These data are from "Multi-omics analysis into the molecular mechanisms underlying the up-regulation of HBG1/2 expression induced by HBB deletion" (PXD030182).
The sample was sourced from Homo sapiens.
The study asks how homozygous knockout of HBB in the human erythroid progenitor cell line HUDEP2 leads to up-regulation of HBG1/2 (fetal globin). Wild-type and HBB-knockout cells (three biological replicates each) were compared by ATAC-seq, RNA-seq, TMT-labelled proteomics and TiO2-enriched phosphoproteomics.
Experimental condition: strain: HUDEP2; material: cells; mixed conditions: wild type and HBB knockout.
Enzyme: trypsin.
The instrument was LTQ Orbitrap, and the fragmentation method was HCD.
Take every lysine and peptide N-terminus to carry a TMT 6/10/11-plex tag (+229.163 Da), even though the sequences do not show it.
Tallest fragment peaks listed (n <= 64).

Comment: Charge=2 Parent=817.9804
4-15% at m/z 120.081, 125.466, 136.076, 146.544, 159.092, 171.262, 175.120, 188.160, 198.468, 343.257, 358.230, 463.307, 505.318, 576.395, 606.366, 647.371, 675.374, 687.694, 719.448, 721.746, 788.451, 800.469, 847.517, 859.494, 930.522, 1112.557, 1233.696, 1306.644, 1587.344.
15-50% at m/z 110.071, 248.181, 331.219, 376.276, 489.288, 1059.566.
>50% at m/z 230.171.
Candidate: TASWLAAELSK
How sure: 0.99
Other possibilities: none
Chemical formula: C69[13C]8H125N15[15N]2O21
Calculated monoisotopic mass: 1633.9445 Da
Mass error: +1.1 ppm
Intensity explained: 60%
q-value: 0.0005
Neutral mass: 1633.946 Da
Residues whose order the peaks leave open: none
Matched peaks: W immonium = 159.092; intact tag = 230.171; b1 = 331.219; y1 = 376.276; y2 = 463.307; b3 = 489.288; y3 = 576.395; a4 = 647.371; b4 = 675.374; b5 = 788.451; y6 = 847.517; b6 = 859.494; b7 = 930.522; b8 = 1059.566; y9 = 1233.696